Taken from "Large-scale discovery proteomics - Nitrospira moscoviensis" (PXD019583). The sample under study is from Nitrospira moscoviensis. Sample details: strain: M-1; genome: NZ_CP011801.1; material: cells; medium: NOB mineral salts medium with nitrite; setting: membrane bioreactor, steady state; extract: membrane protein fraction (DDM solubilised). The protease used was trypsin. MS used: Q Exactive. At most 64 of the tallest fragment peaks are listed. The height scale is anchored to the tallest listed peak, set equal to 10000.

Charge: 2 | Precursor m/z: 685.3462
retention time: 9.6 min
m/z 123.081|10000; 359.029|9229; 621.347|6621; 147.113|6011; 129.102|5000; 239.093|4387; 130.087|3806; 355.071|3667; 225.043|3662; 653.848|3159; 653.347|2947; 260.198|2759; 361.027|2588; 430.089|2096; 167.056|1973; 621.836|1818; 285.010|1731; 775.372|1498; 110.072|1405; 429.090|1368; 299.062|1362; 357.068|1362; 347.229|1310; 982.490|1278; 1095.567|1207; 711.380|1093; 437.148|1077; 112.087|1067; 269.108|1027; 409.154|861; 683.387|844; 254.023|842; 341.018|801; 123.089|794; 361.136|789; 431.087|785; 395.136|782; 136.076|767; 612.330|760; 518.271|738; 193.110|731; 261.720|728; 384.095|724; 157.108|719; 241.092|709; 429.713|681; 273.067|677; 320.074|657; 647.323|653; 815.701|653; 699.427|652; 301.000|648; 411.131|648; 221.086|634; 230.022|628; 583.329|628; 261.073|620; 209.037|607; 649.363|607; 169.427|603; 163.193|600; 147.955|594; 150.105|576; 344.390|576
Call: RM[Oxidation]LTEQM[Oxidation]TSLK [99%]
Chemical formula: C55H100N16O20S2
Mass error: +2.7 ppm
Share of listed intensity explained: 27%
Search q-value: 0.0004
Species: Nitrospira moscoviensis
Neutral mass: 1368.678 Da
Order not shown by the fragments: R1-T4, M7-T8
Peak assignments:
m/z 112.087: imm(R-NH3)
m/z 129.102: y1-H2O+
m/z 130.087: y1-NH3+
m/z 147.113: y1+
m/z 260.198: y2+
m/z 347.229: y3+
m/z 518.271: b4+
m/z 647.323: b5+
m/z 653.347: parent-CH4SO++
m/z 653.848: parent-CH4SO++ isotope
m/z 711.380: b6-CH4SO+
m/z 775.372: b6+